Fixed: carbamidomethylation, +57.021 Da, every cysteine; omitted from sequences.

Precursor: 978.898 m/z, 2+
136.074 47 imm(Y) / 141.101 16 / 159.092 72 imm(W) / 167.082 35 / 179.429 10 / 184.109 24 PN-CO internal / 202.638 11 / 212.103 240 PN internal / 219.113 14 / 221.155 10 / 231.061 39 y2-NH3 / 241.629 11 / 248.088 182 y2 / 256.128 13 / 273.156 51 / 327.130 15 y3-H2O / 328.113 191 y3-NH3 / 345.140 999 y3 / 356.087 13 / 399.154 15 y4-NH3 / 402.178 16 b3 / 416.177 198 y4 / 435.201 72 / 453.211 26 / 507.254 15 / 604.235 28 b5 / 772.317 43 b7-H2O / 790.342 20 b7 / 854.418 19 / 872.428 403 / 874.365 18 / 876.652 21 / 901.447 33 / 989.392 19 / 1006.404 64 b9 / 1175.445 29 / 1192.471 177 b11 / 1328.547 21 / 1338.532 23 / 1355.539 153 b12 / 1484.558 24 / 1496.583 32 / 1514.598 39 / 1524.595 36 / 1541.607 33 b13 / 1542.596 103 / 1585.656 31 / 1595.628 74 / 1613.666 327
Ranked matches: {"TYHSDSVTDGEYWAPND": "99%"}
Explained intensity: 62%; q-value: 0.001; Observed mass: 1955.781 Da; Stretches of unproven order: T1-H3, S4-D5, S6-V7, T8-D9, G10-E11, N16-D17

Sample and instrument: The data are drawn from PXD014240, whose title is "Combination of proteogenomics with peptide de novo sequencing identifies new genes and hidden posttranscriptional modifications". Source organism: Sordaria macrospora. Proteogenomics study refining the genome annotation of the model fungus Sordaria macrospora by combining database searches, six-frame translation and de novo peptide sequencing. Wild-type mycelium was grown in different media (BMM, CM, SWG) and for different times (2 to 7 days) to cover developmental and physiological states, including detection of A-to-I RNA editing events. The sample: strain: R19027 (wild type); genotype: wild type; genome: PRJNA391581; material: mycelium; time: 7 days; medium: BMM liquid medium; method: trypsin digestion, pH 8. Digestion protease: trypsin.